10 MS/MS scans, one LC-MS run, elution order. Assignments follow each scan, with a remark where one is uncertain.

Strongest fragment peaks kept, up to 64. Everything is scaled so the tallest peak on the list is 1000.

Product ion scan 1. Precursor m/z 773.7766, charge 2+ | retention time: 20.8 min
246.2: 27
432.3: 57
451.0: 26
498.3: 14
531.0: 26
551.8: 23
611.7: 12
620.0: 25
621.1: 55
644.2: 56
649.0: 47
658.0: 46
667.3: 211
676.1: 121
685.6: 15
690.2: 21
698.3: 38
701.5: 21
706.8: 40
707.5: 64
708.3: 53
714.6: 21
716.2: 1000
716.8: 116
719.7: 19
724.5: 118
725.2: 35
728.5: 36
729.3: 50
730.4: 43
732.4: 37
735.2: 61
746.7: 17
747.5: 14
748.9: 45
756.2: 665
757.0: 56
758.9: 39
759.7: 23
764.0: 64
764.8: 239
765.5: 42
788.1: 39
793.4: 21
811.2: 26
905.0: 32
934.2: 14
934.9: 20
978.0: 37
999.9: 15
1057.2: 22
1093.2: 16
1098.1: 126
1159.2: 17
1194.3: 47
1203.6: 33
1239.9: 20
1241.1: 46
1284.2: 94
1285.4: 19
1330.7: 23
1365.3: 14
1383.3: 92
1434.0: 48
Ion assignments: 246.2 y2 +VK, 432.3 y4 +GE, 644.2 y6 +PD, 811.2 y7 +S[+79.9663], 1194.3 y10 +SES[+79.9663], 1098.1 b9-NH3, 1284.2 b11-NH3, 1383.3 b12-NH3, 724.5 precursor-H3PO4++, 764.8 precursor-H2O++, 1285.4 b11-NH3 iso1
Match: QSHSES[+79.9663]S[+79.9663]PDGEVK 55%; QSHS[+79.9663]ESS[+79.9663]PDGEVK 25%; QS[+79.9663]HSESS[+79.9663]PDGEVK 15%
The fragments leave the site open.

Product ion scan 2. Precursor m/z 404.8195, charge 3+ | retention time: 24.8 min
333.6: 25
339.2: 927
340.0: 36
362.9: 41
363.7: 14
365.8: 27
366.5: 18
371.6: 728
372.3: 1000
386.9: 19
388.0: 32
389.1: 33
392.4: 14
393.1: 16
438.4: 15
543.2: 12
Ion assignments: none made
Match: not identified

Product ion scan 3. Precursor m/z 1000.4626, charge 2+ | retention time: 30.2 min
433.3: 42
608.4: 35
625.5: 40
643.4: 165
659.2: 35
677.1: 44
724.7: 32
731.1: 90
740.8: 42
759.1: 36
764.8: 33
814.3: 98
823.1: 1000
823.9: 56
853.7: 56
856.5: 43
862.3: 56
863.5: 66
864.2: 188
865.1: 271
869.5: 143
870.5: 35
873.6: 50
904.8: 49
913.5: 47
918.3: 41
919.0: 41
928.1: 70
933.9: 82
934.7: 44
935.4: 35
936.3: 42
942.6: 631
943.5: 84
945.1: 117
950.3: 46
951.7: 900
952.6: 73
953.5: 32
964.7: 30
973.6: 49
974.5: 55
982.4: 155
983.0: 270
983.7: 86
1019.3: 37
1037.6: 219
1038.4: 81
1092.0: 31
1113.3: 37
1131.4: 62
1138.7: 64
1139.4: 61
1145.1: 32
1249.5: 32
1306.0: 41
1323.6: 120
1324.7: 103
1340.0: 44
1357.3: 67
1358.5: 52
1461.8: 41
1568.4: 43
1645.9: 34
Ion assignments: 643.4 y6, 869.5 y8 +PE, 1037.6 y10 +PA, 1138.7 y11 +T, 1323.6 y13 +GQ, 731.1 y14++ +H, 823.1 y16++ +PS, 913.5 y17++ +T[+79.9663], 677.1 b6, 862.3 b8 +GQ, 1131.4 b11 +TPA, 659.2 b6-H2O, 935.4 a9, 951.7 precursor-H3PO4++, 870.5 y8 iso1, 1038.4 y10 iso1, 1324.7 y13 iso1
Match: SST[+79.9663]PSHGQTPAPEPISAQK 85%; SS[+79.9663]TPSHGQTPAPEPISAQK 5%; S[+79.9663]STPSHGQTPAPEPISAQK 5%
The fragments leave the site open.

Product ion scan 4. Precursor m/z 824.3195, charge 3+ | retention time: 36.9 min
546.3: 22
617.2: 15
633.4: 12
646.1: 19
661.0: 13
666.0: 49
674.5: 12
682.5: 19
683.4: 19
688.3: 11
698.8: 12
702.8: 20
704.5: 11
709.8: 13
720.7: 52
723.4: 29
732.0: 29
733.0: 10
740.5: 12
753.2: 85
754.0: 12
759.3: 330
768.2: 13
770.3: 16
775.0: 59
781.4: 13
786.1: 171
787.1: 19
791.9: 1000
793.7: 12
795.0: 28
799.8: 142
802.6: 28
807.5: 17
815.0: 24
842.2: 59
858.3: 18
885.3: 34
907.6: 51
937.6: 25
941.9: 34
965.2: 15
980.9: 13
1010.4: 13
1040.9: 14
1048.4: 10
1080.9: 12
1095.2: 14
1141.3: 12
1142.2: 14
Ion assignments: none made
Match: unassigned

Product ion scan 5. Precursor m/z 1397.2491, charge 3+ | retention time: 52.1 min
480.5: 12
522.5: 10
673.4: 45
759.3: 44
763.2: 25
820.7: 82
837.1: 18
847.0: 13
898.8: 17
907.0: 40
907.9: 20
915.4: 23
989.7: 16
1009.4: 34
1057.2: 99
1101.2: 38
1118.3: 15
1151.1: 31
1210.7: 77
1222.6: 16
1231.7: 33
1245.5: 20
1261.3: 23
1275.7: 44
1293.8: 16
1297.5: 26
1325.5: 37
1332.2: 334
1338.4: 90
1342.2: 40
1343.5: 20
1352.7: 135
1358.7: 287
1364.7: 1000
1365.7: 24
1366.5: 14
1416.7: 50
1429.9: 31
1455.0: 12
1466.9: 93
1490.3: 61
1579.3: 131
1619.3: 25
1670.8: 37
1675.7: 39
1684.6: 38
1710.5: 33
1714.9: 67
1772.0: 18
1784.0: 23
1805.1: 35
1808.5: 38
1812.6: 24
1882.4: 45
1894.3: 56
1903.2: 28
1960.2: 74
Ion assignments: 763.2 y6, 1009.4 y8 +DM, 1332.2 y11 +SVH, 1490.3 y13 +SA, 915.4 y16++ +HSD, 1057.2 y19++ +PAD, 1675.7 y29++, 1261.3 b12-NH3, 1812.6 b17-H3PO4, 1364.7 precursor-H3PO4+++
Match: AQSASVES[+79.9663]IPEVLEEC[+57.0215]TS[+79.9663]PADHSDSASVHDMDYVNPR 25%; AQS[+79.9663]ASVES[+79.9663]IPEVLEEC[+57.0215]TSPADHSDSASVHDMDYVNPR 15%; AQS[+79.9663]ASVESIPEVLEEC[+57.0215]TS[+79.9663]PADHSDSASVHDMDYVNPR 15%; AQSAS[+79.9663]VES[+79.9663]IPEVLEEC[+57.0215]TSPADHSDSASVHDMDYVNPR 10%
The fragments leave the site open.

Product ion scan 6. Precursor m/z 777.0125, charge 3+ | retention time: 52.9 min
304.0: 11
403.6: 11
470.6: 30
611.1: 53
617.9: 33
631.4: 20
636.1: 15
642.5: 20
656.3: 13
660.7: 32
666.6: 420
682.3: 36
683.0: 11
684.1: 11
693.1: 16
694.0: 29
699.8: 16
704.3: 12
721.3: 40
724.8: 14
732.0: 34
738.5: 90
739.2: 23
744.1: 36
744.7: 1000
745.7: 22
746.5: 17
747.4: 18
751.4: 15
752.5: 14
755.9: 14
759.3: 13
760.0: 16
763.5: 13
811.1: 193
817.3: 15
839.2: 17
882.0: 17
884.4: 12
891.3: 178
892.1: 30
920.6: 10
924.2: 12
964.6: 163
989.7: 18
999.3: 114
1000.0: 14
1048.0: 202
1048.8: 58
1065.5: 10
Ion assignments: 617.9 y10++, 732.0 y12++ +VE, 811.1 y14++ +GT, 891.3 y15++ +C[+57.0215], 964.6 y16++ +F, 1048.0 y17++ +S[+79.9663], 999.3 y17-H3PO4++, 666.6 y17-H3PO4+++, 611.1 b5-H3PO4, 744.7 precursor-H3PO4+++
Match: AYS[+79.9663]FC[+57.0215]GTVEYMAPEVVNRR 90%

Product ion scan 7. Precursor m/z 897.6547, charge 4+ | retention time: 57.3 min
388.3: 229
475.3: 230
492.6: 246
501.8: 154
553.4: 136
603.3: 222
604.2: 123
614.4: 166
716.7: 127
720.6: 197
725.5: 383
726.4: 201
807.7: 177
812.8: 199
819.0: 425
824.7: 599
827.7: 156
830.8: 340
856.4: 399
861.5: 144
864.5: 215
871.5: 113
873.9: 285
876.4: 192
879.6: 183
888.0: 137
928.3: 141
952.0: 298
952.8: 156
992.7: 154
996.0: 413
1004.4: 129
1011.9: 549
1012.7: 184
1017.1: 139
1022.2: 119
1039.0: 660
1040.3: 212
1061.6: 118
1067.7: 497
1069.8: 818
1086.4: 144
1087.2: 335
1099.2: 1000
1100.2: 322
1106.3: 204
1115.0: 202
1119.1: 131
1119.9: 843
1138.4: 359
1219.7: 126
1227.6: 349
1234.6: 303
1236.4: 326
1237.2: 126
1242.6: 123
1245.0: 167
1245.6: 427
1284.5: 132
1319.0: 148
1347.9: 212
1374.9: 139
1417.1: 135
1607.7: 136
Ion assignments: 388.3 y4, 475.3 y5 +S, 603.3 y6 +Q, 876.4 y8 +C[+57.0215]L, 1004.4 y9 +Q, 553.4 y10++ +T, 725.5 y13++ +PC[+57.0215]S, 871.5 y15++ +EY, 928.3 y16++ +N, 992.7 y17++ +Q, 1245.0 y21++, 1319.0 y22++ +F, 1417.1 y24++ +PV, 1099.2 b10, 1069.8 b18++ or b19-H3PO4++, 1100.2 b10 iso1
Match: HLSS[+79.9663]PPGPVFPFNFQNEYPC[+57.0215]STQC[+57.0215]LQSGVGR 80%; HLS[+79.9663]SPPGPVFPFNFQNEYPC[+57.0215]STQC[+57.0215]LQSGVGR 20%
The fragments leave the site open.

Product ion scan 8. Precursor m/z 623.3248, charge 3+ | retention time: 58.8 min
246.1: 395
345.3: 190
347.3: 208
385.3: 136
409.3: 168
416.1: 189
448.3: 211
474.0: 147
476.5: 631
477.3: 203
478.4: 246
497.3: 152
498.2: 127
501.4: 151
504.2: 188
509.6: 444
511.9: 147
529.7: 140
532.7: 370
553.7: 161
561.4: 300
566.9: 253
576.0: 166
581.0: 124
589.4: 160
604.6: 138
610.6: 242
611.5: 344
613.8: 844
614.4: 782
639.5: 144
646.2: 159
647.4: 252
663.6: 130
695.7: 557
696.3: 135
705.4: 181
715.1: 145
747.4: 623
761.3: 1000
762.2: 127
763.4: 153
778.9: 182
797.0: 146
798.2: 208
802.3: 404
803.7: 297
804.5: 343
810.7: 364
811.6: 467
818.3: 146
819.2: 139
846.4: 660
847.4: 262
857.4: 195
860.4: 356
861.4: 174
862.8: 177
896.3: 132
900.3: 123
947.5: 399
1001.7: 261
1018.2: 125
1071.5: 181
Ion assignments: none made
Match: no peptide assigned

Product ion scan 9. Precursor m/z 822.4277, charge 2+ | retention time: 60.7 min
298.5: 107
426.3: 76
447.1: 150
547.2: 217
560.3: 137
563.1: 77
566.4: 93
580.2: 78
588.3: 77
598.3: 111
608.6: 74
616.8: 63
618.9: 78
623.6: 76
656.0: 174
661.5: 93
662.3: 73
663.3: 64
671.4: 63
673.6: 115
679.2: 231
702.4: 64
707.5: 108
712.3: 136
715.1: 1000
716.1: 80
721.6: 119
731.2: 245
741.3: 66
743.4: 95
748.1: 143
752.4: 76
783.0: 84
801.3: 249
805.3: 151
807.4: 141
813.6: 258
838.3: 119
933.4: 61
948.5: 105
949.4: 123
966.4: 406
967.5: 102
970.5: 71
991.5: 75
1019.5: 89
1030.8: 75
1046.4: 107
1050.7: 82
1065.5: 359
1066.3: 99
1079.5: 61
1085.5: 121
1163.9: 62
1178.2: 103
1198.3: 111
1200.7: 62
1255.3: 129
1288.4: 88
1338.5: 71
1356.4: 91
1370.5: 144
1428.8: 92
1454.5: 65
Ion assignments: 547.2 y5, 933.4 y8 +C[+57.0215]IL, 1046.4 y9 +L, 1428.8 y13, 715.1 y13++, 598.3 b6, 580.2 b6-H2O, 966.4 b9-H2O, 1079.5 b10-H2O, 813.6 precursor-H2O++, 967.5 b9-H2O iso1
Match: SQPDGILC[+57.0215]ILGIDSR 90%

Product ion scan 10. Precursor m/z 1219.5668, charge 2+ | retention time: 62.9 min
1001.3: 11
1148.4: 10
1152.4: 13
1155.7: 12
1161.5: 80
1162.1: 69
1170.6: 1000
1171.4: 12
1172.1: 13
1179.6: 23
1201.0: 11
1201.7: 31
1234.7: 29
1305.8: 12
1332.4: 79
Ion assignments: 1234.7 y12-H3PO4, 1170.6 precursor-H3PO4++
Match: AGTLSITEFADMLSGNAGGFRS[+79.9663]R 30%; AGTLSITEFADMLS[+79.9663]GNAGGFRSR 20%; AGTLS[+79.9663]ITEFADMLSGNAGGFRSR 5%
The fragments leave the site open.

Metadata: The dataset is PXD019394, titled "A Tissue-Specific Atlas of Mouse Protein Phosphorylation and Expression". This sample is of Mus musculus origin. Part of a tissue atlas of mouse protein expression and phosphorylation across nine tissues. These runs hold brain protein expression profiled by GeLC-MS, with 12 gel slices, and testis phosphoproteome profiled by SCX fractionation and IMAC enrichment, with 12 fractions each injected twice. Tissue protein extracts separated by SDS-PAGE (65 µg), gel slices digested in-gel with trypsin; phosphopeptides enriched by SCX fractionation and IMAC; LC-MS/MS on LTQ-Velos-Orbitrap. Experimental condition: run type: fraction series; material: testis; extract: phosphopeptides, SCX-IMAC enrichment; fraction: 7. Digested with trypsin. Fragmentation was carried out by CID. Fragment masses are of low resolution, good to about 0.5 m/z.